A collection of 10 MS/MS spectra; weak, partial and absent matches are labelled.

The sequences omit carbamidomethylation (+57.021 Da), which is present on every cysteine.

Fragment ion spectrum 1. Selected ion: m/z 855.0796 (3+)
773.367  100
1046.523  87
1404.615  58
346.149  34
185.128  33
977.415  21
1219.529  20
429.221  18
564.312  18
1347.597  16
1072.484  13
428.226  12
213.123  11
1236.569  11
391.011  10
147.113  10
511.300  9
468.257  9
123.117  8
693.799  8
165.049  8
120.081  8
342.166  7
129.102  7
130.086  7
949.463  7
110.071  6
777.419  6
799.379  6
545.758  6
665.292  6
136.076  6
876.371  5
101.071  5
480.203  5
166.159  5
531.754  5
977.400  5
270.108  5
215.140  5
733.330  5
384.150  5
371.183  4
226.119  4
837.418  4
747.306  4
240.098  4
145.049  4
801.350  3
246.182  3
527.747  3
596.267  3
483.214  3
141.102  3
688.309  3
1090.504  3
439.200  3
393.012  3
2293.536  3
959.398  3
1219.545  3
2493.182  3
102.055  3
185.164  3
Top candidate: (+26)-SVEMHHETLEQGLPGDNVGFNVK [85%] or anything else [15%]
PTMs: an acetaldehyde adduct on the N-terminus | Calculated mass: 2562.2173 Da | Matched intensity: 55% | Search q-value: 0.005 | Measured neutral mass: 2562.217 Da
Peak annotations: 101.071 (Imm-Q), 102.055 (Imm-E), 110.071 (Imm-H), 120.081 (Imm-F), 129.102 (y1-H2O), 130.086 (y1-NH3), 147.113 (y1), 185.128 (a2), 213.123 (b2), 215.140 (internal TL), 246.182 (y2), 270.108 (internal PGD), 342.166 (b3), 384.150 (internal PGDN), 480.203 (b8-H2O 2+), 545.758 (b9 2+), 564.312 (y5), 665.292 (b11-H2O 2+), 693.799 (b12-H2O 2+), 777.419 (y7), 799.379 (b14-NH3 2+), 876.371 (b7), 949.463 (y9), 959.398 (b8-H2O), 977.415 (b8), 1046.523 (y10), 1072.484 (b9-H2O), 1090.504 (b9), 1219.545 (b10), 1347.597 (b11), 1404.615 (b12)

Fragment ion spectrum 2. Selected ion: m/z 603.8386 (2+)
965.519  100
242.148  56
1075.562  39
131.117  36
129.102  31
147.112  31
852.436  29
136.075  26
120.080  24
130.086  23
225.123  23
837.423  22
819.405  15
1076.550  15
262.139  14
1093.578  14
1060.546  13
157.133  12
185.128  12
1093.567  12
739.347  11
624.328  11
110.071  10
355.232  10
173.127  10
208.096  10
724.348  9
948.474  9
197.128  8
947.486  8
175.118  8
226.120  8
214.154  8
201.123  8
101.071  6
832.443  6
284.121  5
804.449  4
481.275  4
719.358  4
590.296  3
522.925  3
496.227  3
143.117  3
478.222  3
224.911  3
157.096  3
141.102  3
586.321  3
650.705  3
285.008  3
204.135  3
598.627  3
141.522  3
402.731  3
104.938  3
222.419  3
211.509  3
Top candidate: IQLIDNLLDK, carrying a sodium ion in place of a proton (+21.982 Da) at an undetermined site [90%]
Measured neutral mass: 1205.663 Da
Peak annotations: 101.071 (Imm-Q), 129.102 (y1-H2O), 130.086 (y1-NH3), 147.112 (y1), 214.154 (a2), 225.123 (b2-NH3), 242.148 (b2), 262.139 (y2), 355.232 (b3), 478.222 (internal LID(na)N), 719.358 (b6), 739.347 (y6), 804.449 (a7), 832.443 (b7), 852.436 (y7), 965.519 (y8), 1060.546 (b9), 1075.562 (y9-H2O), 1076.550 (y9-NH3), 1093.578 (y9)

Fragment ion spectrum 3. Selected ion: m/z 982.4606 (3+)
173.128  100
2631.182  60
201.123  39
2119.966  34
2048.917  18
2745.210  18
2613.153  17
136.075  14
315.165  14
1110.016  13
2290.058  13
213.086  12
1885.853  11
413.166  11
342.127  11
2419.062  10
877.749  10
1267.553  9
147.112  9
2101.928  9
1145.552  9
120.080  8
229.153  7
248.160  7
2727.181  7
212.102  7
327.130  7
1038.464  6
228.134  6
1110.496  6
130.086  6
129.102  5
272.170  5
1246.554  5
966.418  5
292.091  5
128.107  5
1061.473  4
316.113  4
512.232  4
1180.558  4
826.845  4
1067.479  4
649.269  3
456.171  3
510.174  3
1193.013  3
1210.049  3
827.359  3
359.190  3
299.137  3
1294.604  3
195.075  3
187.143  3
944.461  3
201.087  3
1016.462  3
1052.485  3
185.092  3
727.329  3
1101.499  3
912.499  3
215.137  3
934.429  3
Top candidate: SINPDEAVAYGAAVQGAILTGQSTSEETK + a calcium ion in place of two protons (+37.947 Da) (site open) [40%] or anything else [60%]
Measured neutral mass: 2944.360 Da
Peak annotations: 129.102 (y1-H2O), 130.086 (y1-NH3), 136.075 (Imm-Y), 147.112 (y1), 173.128 (a2), 185.092 (internal PD-CO), 187.143 (internal LT-CO), 201.087 (internal EA), 201.123 (b2), 212.102 (internal NP), 213.086 (internal PD), 215.137 (internal LT), 228.134 (internal IN), 248.160 (y2), 315.165 (b3), 316.113 (y5 2+), 327.130 (internal NPD), 342.127 (internal PDE), 359.190 (y3-H2O), 413.166 (internal PDEA), 456.171 (internal NPDE), 512.232 (internal PDEAV), 727.329 (b7), 934.429 (y19-H2O 2+), 1016.462 (y20-NH3 2+), 1101.499 (y22-NH3 2+), 1110.016 (y22 2+), 1145.552 (y23 2+), 1210.049 (y24 2+), 1267.553 (y25 2+), 1885.853 (y19), 2048.917 (y20), 2101.928 (y21-H2O), 2119.966 (y21), 2290.058 (y23), 2613.153 (y26-H2O), 2631.182 (y26), 2727.181 (y27-H2O), 2745.210 (y27)

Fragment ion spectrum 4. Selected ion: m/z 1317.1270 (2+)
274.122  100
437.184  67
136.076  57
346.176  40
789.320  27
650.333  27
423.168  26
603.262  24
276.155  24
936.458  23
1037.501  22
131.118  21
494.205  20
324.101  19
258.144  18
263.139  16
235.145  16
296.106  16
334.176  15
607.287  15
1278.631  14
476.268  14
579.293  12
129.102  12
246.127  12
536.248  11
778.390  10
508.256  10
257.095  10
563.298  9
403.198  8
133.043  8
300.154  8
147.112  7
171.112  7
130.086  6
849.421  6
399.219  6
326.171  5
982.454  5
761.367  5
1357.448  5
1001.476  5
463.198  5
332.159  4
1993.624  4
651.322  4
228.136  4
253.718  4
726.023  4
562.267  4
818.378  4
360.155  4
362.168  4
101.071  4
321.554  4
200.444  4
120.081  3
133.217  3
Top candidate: LCYVALDFDQELQTSAQSSSIEK via the M+1 peak [99%]
PTMs: only the fixed ones | Calculated mass: 2631.2374 Da | Matched intensity: 76% | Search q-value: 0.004 | Measured neutral mass: 2632.239 Da (M+1 peak)
Peak annotations: 101.071 (Imm-Q), 120.081 (Imm-F), 129.102 (y1-H2O), 130.086 (y1-NH3), 133.043 (Imm-C(cam)), 136.076 (Imm-Y), 147.112 (y1), 171.112 (internal VA), 235.145 (internal YV-CO), 246.127 (a2), 258.144 (y2-H2O), 263.139 (internal YV), 274.122 (b2), 276.155 (y2), 296.106 (internal CY-CO), 300.154 (internal ALD), 324.101 (internal CY), 334.176 (internal YVA), 399.219 (internal VALD), 423.168 (internal CYV), 437.184 (b3), 476.268 (y4), 494.205 (internal CYVA), 508.256 (a4), 536.248 (b4), 563.298 (y5), 579.293 (a5), 607.287 (b5), 650.333 (y6), 761.367 (y7-NH3), 778.390 (y7), 849.421 (y8), 936.458 (y9), 982.454 (b8), 1037.501 (y10), 1278.631 (y12)

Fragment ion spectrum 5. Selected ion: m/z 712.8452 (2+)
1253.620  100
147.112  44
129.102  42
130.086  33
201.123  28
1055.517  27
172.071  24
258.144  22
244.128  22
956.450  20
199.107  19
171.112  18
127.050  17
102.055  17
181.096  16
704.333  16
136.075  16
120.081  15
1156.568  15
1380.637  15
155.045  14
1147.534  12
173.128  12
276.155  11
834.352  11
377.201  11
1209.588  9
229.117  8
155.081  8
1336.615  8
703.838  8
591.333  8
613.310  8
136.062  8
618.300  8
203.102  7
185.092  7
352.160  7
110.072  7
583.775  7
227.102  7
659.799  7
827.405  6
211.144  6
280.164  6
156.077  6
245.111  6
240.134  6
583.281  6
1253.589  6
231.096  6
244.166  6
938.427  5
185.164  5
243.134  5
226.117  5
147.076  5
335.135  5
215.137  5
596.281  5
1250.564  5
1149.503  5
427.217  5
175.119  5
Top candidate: GNPTVEVDLTTEK plus a sodium ion in place of a proton (+21.982 Da), site not determined [90%]
Measured neutral mass: 1423.676 Da
Peak annotations: 102.055 (Imm-E), 129.102 (y1-H2O), 130.086 (y1-NH3), 147.112 (y1), 155.045 (b2-NH3), 171.112 (internal PT-CO), 172.071 (b2), 173.128 (internal TV-CO), 181.096 (internal PT-H2O), 185.092 (internal TT-H2O), 199.107 (internal PT), 201.123 (internal TV), 203.102 (internal TT), 215.137 (internal LT), 229.117 (internal VE), 231.096 (internal TE), 258.144 (y2-H2O), 276.155 (y2), 352.160 (b4-H2O), 377.201 (y3), 427.217 (internal PTVE), 591.333 (y5), 703.838 (precursor-H2O 2+), 704.333 (precursor-NH3 2+), 827.405 (y7), 834.352 (b8), 956.450 (y8), 1055.517 (y9), 1156.568 (y10), 1253.620 (y11)

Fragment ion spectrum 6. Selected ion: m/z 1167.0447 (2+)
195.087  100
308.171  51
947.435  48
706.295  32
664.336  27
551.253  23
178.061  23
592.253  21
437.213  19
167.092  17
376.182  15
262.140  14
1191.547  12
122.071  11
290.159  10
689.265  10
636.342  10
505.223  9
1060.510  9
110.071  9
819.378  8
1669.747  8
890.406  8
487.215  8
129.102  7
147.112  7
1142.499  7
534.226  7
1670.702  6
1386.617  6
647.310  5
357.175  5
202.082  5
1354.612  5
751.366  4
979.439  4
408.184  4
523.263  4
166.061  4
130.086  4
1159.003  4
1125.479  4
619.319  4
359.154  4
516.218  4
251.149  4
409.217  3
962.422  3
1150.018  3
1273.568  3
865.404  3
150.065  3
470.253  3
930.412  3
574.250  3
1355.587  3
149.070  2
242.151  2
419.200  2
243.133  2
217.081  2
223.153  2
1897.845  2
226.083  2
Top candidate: GHLQ(deam)NISNNYMIGAINSENDK [90%] or GHLQN(deam)ISNNYMIGAINSENDK [5%]
The fragments leave the site open.
PTMs: deamidation on Q4 | Calculated mass: 2332.0754 Da | Matched intensity: 87% | Measured neutral mass: 2332.075 Da
Peak annotations for the first candidate: 110.071 (Imm-H), 129.102 (y1-H2O), 130.086 (y1-NH3), 147.112 (y1), 167.092 (a2), 195.087 (b2), 202.082 (internal SN), 217.081 (internal SE), 223.153 (internal HL-CO), 243.133 (internal LQ(deam)), 251.149 (internal HL), 262.140 (y2), 290.159 (b3-H2O), 308.171 (b3), 357.175 (internal LQ(deam)N), 359.154 (y3-NH3), 376.182 (y3), 409.217 (a4), 419.200 (b4-H2O), 437.213 (b4), 487.215 (y4-H2O), 505.223 (y4), 534.226 (b5-NH3), 551.253 (b5), 574.250 (y5-H2O), 592.253 (y5), 636.342 (a6), 647.310 (b6-NH3), 664.336 (b6), 689.265 (y6-NH3), 706.295 (y6), 751.366 (b7), 819.378 (y7), 865.404 (b8), 890.406 (y8), 930.412 (y9-NH3), 947.435 (y9), 962.422 (b9-NH3), 979.439 (b18 2+), 1060.510 (y10), 1125.479 (b10-NH3), 1142.499 (b10), 1191.547 (y11), 1273.568 (b11), 1354.612 (y12), 1386.617 (b12), 1669.747 (y15)

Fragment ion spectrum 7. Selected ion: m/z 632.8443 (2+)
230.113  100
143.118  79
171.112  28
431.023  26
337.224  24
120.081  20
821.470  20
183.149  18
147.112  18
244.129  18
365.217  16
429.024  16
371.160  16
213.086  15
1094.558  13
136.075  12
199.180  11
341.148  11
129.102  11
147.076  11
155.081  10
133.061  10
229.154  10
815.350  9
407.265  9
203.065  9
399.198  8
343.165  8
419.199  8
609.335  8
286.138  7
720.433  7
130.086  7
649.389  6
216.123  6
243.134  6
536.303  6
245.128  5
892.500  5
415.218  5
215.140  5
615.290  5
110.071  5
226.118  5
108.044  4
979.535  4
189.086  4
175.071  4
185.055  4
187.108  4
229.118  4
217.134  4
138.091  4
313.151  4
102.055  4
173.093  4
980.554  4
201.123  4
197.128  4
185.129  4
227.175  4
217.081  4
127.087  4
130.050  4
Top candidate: GLDSATALE(me)FVK [55%] or anything else [45%]
Measured neutral mass: 1263.674 Da
Peak annotations: 120.081 (Imm-F), 129.102 (y1-H2O), 130.086 (y1-NH3), 143.118 (a2), 147.112 (y1), 171.112 (b2), 226.118 (internal ATA-H2O), 229.154 (y2-NH3), 244.129 (internal ATA), 286.138 (b3), 536.303 (y4), 649.389 (y5), 720.433 (y6), 821.470 (y7), 892.500 (y8), 979.535 (y9), 1094.558 (y10)

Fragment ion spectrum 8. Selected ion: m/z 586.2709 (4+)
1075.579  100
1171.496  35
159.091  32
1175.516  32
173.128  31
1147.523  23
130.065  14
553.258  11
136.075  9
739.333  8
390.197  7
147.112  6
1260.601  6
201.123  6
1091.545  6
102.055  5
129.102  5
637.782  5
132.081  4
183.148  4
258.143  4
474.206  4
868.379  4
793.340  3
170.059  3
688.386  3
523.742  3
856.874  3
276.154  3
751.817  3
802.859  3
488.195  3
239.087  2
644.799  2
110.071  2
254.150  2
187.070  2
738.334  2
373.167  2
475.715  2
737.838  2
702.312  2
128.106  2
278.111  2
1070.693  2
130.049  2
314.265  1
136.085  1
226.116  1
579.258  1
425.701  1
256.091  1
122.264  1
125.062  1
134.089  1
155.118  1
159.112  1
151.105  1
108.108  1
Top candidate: SLGSVGEPIAPEIWEWYNEK + a calcium ion in place of two protons (+37.947 Da) (site open) [90%]
Measured neutral mass: 2341.054 Da
Peak annotations: 102.055 (Imm-E), 129.102 (y1-H2O), 136.075 (Imm-Y), 147.112 (y1), 159.091 (Imm-W), 173.128 (a2), 201.123 (b2), 258.143 (b3), 276.154 (y2), 373.167 (y3-NH3), 390.197 (y3), 553.258 (y4), 739.333 (y5), 751.817 (y11 2+), 856.874 (y13 2+), 868.379 (y6), 1147.523 (a12), 1175.516 (b12)

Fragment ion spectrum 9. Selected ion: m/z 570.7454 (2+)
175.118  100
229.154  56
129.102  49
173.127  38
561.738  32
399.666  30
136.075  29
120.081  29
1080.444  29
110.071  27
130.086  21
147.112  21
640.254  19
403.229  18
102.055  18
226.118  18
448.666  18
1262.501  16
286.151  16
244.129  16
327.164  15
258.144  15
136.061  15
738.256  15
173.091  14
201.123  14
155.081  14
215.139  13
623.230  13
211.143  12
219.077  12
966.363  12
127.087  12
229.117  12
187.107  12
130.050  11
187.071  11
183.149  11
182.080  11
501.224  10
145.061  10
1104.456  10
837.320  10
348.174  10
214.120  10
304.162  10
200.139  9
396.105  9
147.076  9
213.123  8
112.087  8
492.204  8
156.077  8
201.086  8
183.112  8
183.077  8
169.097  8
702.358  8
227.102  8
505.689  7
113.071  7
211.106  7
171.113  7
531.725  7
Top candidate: LNDIEDVER, carrying a calcium ion in place of two protons (+37.947 Da) at an undetermined site [90%]
Measured neutral mass: 1139.476 Da
Peak annotations: 102.055 (Imm-E), 112.087 (Imm-R-NH3), 175.118 (y1), 200.139 (a2), 211.106 (b2-NH3), 286.151 (y2-H2O), 304.162 (y2), 396.105 (internal DIE(ca)), 399.666 (y6 2+), 403.229 (y3), 448.666 (y7-NH3 2+), 501.224 (y4-NH3), 505.689 (y8-NH3 2+), 561.738 (precursor-H2O 2+), 623.230 (b5), 738.256 (b6), 837.320 (b7), 966.363 (b8)

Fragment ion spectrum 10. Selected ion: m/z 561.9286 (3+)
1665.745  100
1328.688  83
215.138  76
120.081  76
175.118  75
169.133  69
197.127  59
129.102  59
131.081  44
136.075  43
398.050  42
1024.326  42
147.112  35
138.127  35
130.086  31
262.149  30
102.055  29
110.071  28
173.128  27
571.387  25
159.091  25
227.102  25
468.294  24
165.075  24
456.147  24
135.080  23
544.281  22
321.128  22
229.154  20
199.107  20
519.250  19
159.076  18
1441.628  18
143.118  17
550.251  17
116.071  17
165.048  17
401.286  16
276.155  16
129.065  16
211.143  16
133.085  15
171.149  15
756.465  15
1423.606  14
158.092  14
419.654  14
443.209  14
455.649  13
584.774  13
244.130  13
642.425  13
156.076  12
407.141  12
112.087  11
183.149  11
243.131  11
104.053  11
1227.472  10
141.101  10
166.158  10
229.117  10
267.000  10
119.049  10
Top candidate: ELDSAMAGDNAGILLR plus a calcium ion in place of two protons (+37.947 Da), site not determined [90%]
Measured neutral mass: 1682.764 Da
Peak annotations: 102.055 (a1), 104.053 (Imm-M), 112.087 (Imm-R-NH3), 158.092 (y1-NH3), 175.118 (y1), 215.138 (a2), 243.131 (b2), 401.286 (y3), 519.250 (y10 2+), 571.387 (y5), 584.774 (y11 2+), 642.425 (y6), 756.465 (y7), 1024.326 (b10-H2O), 1423.606 (y14-H2O), 1441.628 (y14)

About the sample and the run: This one is from Saccharomycopsis capsularis. The study tests whether the conserved tRNA-Leu(CAG) gene in Saccharomycopsis yeasts leads to leucine translation of CUG codons, which are normally read as serine. This dataset holds proteomics of wild-type S. capsularis grown vegetatively on YPD agar, measured as whole cell lysates or pseudo-fractions. For digestion, trypsin was used. Instrument: Q Exactive. Multiply charged fragments may be listed at their singly charged m/z, since the data were charge-deconvoluted.